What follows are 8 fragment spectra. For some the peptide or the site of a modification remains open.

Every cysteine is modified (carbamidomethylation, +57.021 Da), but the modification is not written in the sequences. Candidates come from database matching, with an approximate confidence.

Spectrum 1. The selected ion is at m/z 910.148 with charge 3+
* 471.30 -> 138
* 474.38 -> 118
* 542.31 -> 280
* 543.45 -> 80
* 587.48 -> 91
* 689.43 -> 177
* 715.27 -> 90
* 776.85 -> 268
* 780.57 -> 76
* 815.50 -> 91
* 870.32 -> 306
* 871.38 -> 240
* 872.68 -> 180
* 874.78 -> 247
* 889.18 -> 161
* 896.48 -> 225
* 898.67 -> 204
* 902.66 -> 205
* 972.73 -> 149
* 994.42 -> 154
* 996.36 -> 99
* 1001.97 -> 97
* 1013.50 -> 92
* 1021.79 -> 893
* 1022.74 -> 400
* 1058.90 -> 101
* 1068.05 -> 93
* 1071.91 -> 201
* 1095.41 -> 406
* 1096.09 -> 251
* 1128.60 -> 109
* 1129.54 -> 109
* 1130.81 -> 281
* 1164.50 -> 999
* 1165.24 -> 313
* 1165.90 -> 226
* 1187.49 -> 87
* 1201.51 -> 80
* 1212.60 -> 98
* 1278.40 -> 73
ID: TGTAYTFFTPNNIK[+43.0058]QVSDLISVLR (confidence 0.30)
Fragment matches:
* 471.30 -> 138 (?)
* 474.38 -> 118 (y4)
* 542.31 -> 280 (?)
* 543.45 -> 80 (?)
* 587.48 -> 91 (y5)
* 689.43 -> 177 (?)
* 715.27 -> 90 (b13++)
* 776.85 -> 268 (?)
* 780.57 -> 76 (?)
* 815.50 -> 91 (y7)
* 870.32 -> 306 (y15++)
* 871.38 -> 240 (?)
* 872.68 -> 180 (?)
* 874.78 -> 247 (?)
* 889.18 -> 161 (?)
* 896.48 -> 225 (?)
* 898.67 -> 204 (?)
* 902.66 -> 205 (y8)
* 972.73 -> 149 (?)
* 994.42 -> 154 (y17++)
* 996.36 -> 99 (?)
* 1001.97 -> 97 (?)
* 1013.50 -> 92 (?)
* 1021.79 -> 893 (?)
* 1022.74 -> 400 (?)
* 1058.90 -> 101 (?)
* 1068.05 -> 93 (y18++)
* 1071.91 -> 201 (b19++)
* 1095.41 -> 406 (?)
* 1096.09 -> 251 (?)
* 1128.60 -> 109 (?)
* 1129.54 -> 109 (y10)
* 1130.81 -> 281 (?)
* 1164.50 -> 999 (?)
* 1165.24 -> 313 (?)
* 1165.90 -> 226 (?)
* 1187.49 -> 87 (?)
* 1201.51 -> 80 (b11)
* 1212.60 -> 98 (?)
* 1278.40 -> 73 (?)

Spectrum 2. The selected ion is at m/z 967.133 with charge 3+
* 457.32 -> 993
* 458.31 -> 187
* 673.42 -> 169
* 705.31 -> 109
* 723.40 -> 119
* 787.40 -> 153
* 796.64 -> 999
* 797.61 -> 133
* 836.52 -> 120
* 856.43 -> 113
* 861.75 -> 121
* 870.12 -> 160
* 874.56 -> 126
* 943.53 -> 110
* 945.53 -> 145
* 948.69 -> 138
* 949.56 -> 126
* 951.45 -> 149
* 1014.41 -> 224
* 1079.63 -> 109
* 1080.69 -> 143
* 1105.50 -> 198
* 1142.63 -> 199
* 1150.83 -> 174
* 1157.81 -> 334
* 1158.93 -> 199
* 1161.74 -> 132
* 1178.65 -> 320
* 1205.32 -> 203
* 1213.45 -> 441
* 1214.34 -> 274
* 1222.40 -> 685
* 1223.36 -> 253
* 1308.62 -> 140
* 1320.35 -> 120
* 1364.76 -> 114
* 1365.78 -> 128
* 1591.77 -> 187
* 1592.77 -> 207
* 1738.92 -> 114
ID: [+43.0058]-VHNESILDQVWNIFSEASNSEPVNK (confidence 0.70)
Fragment matches:
* 457.32 -> 993 (y4)
* 458.31 -> 187 (y4 13C)
* 673.42 -> 169 (y6)
* 705.31 -> 109 (b6-H2O)
* 723.40 -> 119 (b6)
* 787.40 -> 153 (y7)
* 796.64 -> 999 (b13++)
* 797.61 -> 133 (?)
* 836.52 -> 120 (b7)
* 856.43 -> 113 (y8-H2O)
* 861.75 -> 121 (?)
* 870.12 -> 160 (b14++)
* 874.56 -> 126 (y8)
* 943.53 -> 110 (?)
* 945.53 -> 145 (y9)
* 948.69 -> 138 (?)
* 949.56 -> 126 (?)
* 951.45 -> 149 (b8)
* 1014.41 -> 224 (?)
* 1079.63 -> 109 (b9)
* 1080.69 -> 143 (?)
* 1105.50 -> 198 (b19-NH3++ or b19-H2O++)
* 1142.63 -> 199 (?)
* 1150.83 -> 174 (?)
* 1157.81 -> 334 (b20++)
* 1158.93 -> 199 (?)
* 1161.74 -> 132 (?)
* 1178.65 -> 320 (b10)
* 1205.32 -> 203 (?)
* 1213.45 -> 441 (b21-H2O++ or b21-NH3++)
* 1214.34 -> 274 (?)
* 1222.40 -> 685 (b21++)
* 1223.36 -> 253 (?)
* 1308.62 -> 140 (y12)
* 1320.35 -> 120 (b23++)
* 1364.76 -> 114 (b11)
* 1365.78 -> 128 (?)
* 1591.77 -> 187 (b13)
* 1592.77 -> 207 (b13 13C)
* 1738.92 -> 114 (b14)

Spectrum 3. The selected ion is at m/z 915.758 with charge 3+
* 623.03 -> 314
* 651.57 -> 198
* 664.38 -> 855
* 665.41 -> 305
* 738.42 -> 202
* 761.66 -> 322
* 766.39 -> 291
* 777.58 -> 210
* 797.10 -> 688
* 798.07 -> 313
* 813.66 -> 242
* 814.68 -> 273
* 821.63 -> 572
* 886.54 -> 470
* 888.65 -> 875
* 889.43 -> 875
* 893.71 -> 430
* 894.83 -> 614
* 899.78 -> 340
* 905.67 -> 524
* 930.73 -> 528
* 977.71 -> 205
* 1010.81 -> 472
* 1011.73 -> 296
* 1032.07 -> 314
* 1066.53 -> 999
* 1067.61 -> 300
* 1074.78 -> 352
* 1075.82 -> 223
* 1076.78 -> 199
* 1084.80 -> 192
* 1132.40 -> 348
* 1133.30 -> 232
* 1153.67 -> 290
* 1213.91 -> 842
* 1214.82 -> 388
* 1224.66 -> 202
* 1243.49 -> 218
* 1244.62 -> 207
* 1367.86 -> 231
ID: [+43.0058]-YIYDQCPAVAGYGPIEQLPDYNR (confidence 0.85)
Fragment matches:
* 623.03 -> 314 (y10++)
* 651.57 -> 198 (y11++)
* 664.38 -> 855 (y5)
* 665.41 -> 305 (y5 13C)
* 738.42 -> 202 (?)
* 761.66 -> 322 (y13++)
* 766.39 -> 291 (?)
* 777.58 -> 210 (y6)
* 797.10 -> 688 (y14++)
* 798.07 -> 313 (?)
* 813.66 -> 242 (?)
* 814.68 -> 273 (?)
* 821.63 -> 572 (?)
* 886.54 -> 470 (b6)
* 888.65 -> 875 (?)
* 889.43 -> 875 (?)
* 893.71 -> 430 (?)
* 894.83 -> 614 (?)
* 899.78 -> 340 (?)
* 905.67 -> 524 (y7)
* 930.73 -> 528 (y17++)
* 977.71 -> 205 (?)
* 1010.81 -> 472 (y18++)
* 1011.73 -> 296 (?)
* 1032.07 -> 314 (?)
* 1066.53 -> 999 (?)
* 1067.61 -> 300 (?)
* 1074.78 -> 352 (y19++)
* 1075.82 -> 223 (?)
* 1076.78 -> 199 (?)
* 1084.80 -> 192 (?)
* 1132.40 -> 348 (y20++)
* 1133.30 -> 232 (?)
* 1153.67 -> 290 (b9)
* 1213.91 -> 842 (y21++)
* 1214.82 -> 388 (?)
* 1224.66 -> 202 (b10)
* 1243.49 -> 218 (?)
* 1244.62 -> 207 (?)
* 1367.86 -> 231 (?)

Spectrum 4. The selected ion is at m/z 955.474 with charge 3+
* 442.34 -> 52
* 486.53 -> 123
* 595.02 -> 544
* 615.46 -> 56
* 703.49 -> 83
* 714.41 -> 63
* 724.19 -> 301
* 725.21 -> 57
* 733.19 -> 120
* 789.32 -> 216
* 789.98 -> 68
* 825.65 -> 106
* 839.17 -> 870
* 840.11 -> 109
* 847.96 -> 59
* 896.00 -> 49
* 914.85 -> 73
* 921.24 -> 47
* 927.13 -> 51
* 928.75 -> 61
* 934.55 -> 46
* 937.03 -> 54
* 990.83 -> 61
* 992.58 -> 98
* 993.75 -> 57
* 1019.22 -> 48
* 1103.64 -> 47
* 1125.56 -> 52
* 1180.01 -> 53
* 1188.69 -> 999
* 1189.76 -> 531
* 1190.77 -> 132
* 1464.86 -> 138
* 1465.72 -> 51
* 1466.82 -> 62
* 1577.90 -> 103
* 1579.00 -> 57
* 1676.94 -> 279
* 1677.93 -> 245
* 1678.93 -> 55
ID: [+43.0058]-EVGIEFMDLYSHLVPVYDVEPLEK (confidence 0.30)
Fragment matches:
* 442.34 -> 52 (b4)
* 486.53 -> 123 (y4)
* 595.02 -> 544 (y10++)
* 615.46 -> 56 (y5)
* 703.49 -> 83 (?)
* 714.41 -> 63 (y6)
* 724.19 -> 301 (b12-H2O++)
* 725.21 -> 57 (?)
* 733.19 -> 120 (b12++)
* 789.32 -> 216 (b13++)
* 789.98 -> 68 (?)
* 825.65 -> 106 (?)
* 839.17 -> 870 (b14++)
* 840.11 -> 109 (?)
* 847.96 -> 59 (?)
* 896.00 -> 49 (?)
* 914.85 -> 73 (?)
* 921.24 -> 47 (?)
* 927.13 -> 51 (?)
* 928.75 -> 61 (?)
* 934.55 -> 46 (?)
* 937.03 -> 54 (b16++)
* 990.83 -> 61 (?)
* 992.58 -> 98 (y8)
* 993.75 -> 57 (y8 13C)
* 1019.22 -> 48 (?)
* 1103.64 -> 47 (?)
* 1125.56 -> 52 (b19++)
* 1180.01 -> 53 (?)
* 1188.69 -> 999 (y10)
* 1189.76 -> 531 (y10 13C)
* 1190.77 -> 132 (?)
* 1464.86 -> 138 (b12)
* 1465.72 -> 51 (b12 13C)
* 1466.82 -> 62 (?)
* 1577.90 -> 103 (b13)
* 1579.00 -> 57 (b13 13C)
* 1676.94 -> 279 (b14)
* 1677.93 -> 245 (b14 13C)
* 1678.93 -> 55 (?)

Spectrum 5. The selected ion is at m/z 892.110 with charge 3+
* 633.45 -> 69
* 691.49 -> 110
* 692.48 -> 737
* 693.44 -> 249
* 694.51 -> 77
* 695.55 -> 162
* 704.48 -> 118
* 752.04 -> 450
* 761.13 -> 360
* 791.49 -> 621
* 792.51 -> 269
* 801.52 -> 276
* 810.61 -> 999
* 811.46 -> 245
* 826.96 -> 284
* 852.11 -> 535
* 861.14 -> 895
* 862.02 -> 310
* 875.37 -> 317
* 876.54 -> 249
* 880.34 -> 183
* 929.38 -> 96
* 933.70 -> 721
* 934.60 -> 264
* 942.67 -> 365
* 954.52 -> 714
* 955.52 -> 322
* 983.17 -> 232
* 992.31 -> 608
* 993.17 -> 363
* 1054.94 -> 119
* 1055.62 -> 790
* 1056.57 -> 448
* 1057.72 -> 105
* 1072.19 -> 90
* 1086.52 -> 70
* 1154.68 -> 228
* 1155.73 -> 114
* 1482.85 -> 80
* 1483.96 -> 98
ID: NEDEDSPN[+0.9840]KLYTLVTYVPVTTFK (confidence 0.70) or N[+0.9840]EDEDSPNKLYTLVTYVPVTTFK (confidence 0.10)
Fragment matches (first sequence):
* 633.45 -> 69 (?)
* 691.49 -> 110 (y18+++)
* 692.48 -> 737 (y6)
* 693.44 -> 249 (y6 13C)
* 694.51 -> 77 (?)
* 695.55 -> 162 (b12-H2O++)
* 704.48 -> 118 (b12++)
* 752.04 -> 450 (b13-H2O++)
* 761.13 -> 360 (b13++)
* 791.49 -> 621 (y7)
* 792.51 -> 269 (y7 13C)
* 801.52 -> 276 (b14-H2O++)
* 810.61 -> 999 (b14++)
* 811.46 -> 245 (?)
* 826.96 -> 284 (?)
* 852.11 -> 535 (b15-H2O++)
* 861.14 -> 895 (b15++)
* 862.02 -> 310 (?)
* 875.37 -> 317 (?)
* 876.54 -> 249 (?)
* 880.34 -> 183 (?)
* 929.38 -> 96 (?)
* 933.70 -> 721 (?)
* 934.60 -> 264 (?)
* 942.67 -> 365 (b16++)
* 954.52 -> 714 (y8)
* 955.52 -> 322 (y8 13C)
* 983.17 -> 232 (b17-H2O++)
* 992.31 -> 608 (b17++)
* 993.17 -> 363 (?)
* 1054.94 -> 119 (?)
* 1055.62 -> 790 (y9)
* 1056.57 -> 448 (y9 13C)
* 1057.72 -> 105 (?)
* 1072.19 -> 90 (?)
* 1086.52 -> 70 (?)
* 1154.68 -> 228 (y10)
* 1155.73 -> 114 (y10 13C)
* 1482.85 -> 80 (?)
* 1483.96 -> 98 (?)

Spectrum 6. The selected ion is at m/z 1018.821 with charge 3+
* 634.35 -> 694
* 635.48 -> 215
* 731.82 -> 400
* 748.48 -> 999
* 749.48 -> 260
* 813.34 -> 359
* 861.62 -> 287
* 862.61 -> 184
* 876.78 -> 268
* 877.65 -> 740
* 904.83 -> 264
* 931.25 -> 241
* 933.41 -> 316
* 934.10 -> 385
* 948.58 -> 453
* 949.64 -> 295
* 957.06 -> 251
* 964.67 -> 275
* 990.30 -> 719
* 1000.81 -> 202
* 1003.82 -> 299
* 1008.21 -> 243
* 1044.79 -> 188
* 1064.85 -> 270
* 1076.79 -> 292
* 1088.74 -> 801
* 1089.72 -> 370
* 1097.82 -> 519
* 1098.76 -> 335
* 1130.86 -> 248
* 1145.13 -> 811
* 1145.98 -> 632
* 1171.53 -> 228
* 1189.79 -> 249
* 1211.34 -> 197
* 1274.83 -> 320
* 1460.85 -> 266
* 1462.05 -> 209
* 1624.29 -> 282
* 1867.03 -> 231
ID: no reliable match

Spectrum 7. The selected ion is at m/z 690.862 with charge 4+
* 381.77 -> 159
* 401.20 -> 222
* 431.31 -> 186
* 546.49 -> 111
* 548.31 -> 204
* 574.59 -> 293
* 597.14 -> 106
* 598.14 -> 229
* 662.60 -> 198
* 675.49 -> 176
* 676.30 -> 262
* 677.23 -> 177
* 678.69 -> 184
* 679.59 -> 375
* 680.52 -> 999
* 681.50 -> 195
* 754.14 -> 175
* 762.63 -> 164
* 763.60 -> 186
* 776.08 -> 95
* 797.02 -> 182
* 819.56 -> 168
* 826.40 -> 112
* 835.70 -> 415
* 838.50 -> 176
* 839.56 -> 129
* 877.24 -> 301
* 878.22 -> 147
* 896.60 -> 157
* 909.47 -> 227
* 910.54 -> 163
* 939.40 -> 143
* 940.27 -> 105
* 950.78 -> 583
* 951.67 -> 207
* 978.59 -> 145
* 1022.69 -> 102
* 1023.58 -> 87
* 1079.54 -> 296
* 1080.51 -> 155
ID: [+43.0058]-AAAHCAHVFTTVSQITAIEAQHLLK (confidence 0.25)
Fragment matches:
* 381.77 -> 159 (b7++)
* 401.20 -> 222 (?)
* 431.31 -> 186 (b8++)
* 546.49 -> 111 (?)
* 548.31 -> 204 (?)
* 574.59 -> 293 (?)
* 597.14 -> 106 (?)
* 598.14 -> 229 (?)
* 662.60 -> 198 (?)
* 675.49 -> 176 (?)
* 676.30 -> 262 (?)
* 677.23 -> 177 (?)
* 678.69 -> 184 (?)
* 679.59 -> 375 (?)
* 680.52 -> 999 (?)
* 681.50 -> 195 (?)
* 754.14 -> 175 (b14-H2O++)
* 762.63 -> 164 (?)
* 763.60 -> 186 (?)
* 776.08 -> 95 (y14++)
* 797.02 -> 182 (b22+++)
* 819.56 -> 168 (b15++)
* 826.40 -> 112 (?)
* 835.70 -> 415 (y22+++)
* 838.50 -> 176 (y7)
* 839.56 -> 129 (?)
* 877.24 -> 301 (y16++)
* 878.22 -> 147 (?)
* 896.60 -> 157 (b17-H2O++)
* 909.47 -> 227 (?)
* 910.54 -> 163 (?)
* 939.40 -> 143 (?)
* 940.27 -> 105 (?)
* 950.78 -> 583 (y17++)
* 951.67 -> 207 (?)
* 978.59 -> 145 (?)
* 1022.69 -> 102 (y9)
* 1023.58 -> 87 (?)
* 1079.54 -> 296 (?)
* 1080.51 -> 155 (?)

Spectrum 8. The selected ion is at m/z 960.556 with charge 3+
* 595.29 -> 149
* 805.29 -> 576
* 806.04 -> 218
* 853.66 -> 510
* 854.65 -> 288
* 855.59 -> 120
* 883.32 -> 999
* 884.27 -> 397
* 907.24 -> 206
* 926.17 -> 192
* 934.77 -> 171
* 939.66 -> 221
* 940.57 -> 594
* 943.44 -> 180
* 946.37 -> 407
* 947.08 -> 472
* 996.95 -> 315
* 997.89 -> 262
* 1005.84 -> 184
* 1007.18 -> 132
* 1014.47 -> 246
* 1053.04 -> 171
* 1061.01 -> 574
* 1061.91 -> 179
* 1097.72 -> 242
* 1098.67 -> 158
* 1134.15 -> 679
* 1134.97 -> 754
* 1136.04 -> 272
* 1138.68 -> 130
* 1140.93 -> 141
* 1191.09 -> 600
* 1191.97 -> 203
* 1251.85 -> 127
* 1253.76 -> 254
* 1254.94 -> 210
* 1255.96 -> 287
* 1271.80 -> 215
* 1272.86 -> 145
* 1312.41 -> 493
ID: EQLELFQNIRPLFINK[+43.0058]PLIVVANK (confidence 0.35)
Fragment matches:
* 595.29 -> 149 (b5-H2O)
* 805.29 -> 576 (y14++)
* 806.04 -> 218 (b13-H2O++)
* 853.66 -> 510 (y8)
* 854.65 -> 288 (y8 13C)
* 855.59 -> 120 (?)
* 883.32 -> 999 (y15++)
* 884.27 -> 397 (?)
* 907.24 -> 206 (?)
* 926.17 -> 192 (?)
* 934.77 -> 171 (?)
* 939.66 -> 221 (y16++)
* 940.57 -> 594 (?)
* 943.44 -> 180 (?)
* 946.37 -> 407 (?)
* 947.08 -> 472 (?)
* 996.95 -> 315 (y17++)
* 997.89 -> 262 (?)
* 1005.84 -> 184 (?)
* 1007.18 -> 132 (?)
* 1014.47 -> 246 (b16++)
* 1053.04 -> 171 (?)
* 1061.01 -> 574 (y18++)
* 1061.91 -> 179 (?)
* 1097.72 -> 242 (?)
* 1098.67 -> 158 (?)
* 1134.15 -> 679 (y19++)
* 1134.97 -> 754 (?)
* 1136.04 -> 272 (?)
* 1138.68 -> 130 (y10)
* 1140.93 -> 141 (?)
* 1191.09 -> 600 (y20++)
* 1191.97 -> 203 (?)
* 1251.85 -> 127 (y11)
* 1253.76 -> 254 (b10-H2O)
* 1254.94 -> 210 (b10-H2O 13C)
* 1255.96 -> 287 (?)
* 1271.80 -> 215 (b10)
* 1272.86 -> 145 (b10 13C)
* 1312.41 -> 493 (?)

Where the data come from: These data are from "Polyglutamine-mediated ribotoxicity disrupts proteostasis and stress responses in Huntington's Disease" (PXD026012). Species in the dataset: Homo sapiens and Mus musculus. The study asks how polyglutamine-expanded huntingtin disrupts translation, leading to ribosome pausing, collisions and eIF5A depletion in Huntington's disease models. Proteomics was done on isolated polysomes, including RNase-digested polysomes, and on detergent-resistant aggregate fractions from HD mouse brain and cultured cells. Enzymatic digestion was performed using trypsin. The fragment scans are low resolution (about ±0.5 m/z).